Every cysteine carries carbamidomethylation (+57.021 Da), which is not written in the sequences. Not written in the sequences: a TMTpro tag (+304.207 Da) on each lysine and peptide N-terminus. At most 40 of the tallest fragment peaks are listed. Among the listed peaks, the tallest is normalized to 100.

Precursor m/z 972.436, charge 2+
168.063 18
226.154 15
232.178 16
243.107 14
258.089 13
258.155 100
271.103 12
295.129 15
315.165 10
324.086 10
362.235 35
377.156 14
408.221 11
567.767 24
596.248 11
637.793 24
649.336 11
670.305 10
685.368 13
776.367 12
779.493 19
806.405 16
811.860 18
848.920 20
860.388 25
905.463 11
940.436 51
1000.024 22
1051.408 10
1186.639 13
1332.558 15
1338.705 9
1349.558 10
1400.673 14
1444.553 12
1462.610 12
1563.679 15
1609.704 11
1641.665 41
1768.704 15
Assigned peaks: 362.235 (b1) | 685.368 (b3) | 905.463 (b5) | 567.767 (b7^2) | 811.860 (b11^2) | 258.155 (y2-CH4SO) | 860.388 (y7-CH4SO) | 1332.558 (y11-CH4SO) | 940.436 (precursor-CH4SO^2)
Hits:
1. GWHGYDNELMDM[+15.9949]R: strong
Modified residues: oxidation on M12
Molecular formula: C77[13C]7H123N21[15N]2O26S2
Monoisotopic mass: 1942.8627 Da
Share of listed intensity explained: 39%
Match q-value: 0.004
Protein match: Glycerophosphocholine cholinephosphodiesterase ENPP6 (ENPP6, Q6UWR7)
Organism: Homo sapiens
Order taken from the database: W2-H3, G4-Y5, D6-N7, E8-D11, M12-R13

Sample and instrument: Organism of origin: Homo sapiens. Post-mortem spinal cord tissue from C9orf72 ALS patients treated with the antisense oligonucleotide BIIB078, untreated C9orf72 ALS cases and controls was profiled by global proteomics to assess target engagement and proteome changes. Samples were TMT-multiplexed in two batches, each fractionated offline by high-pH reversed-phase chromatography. Recorded for this sample: run type: fraction series; material: spinal cord tissue; extract: high-pH reversed-phase peptide fraction; fraction: 54. The protease used was trypsin. Fragmentation was carried out by HCD, with Orbitrap Astral as the instrument.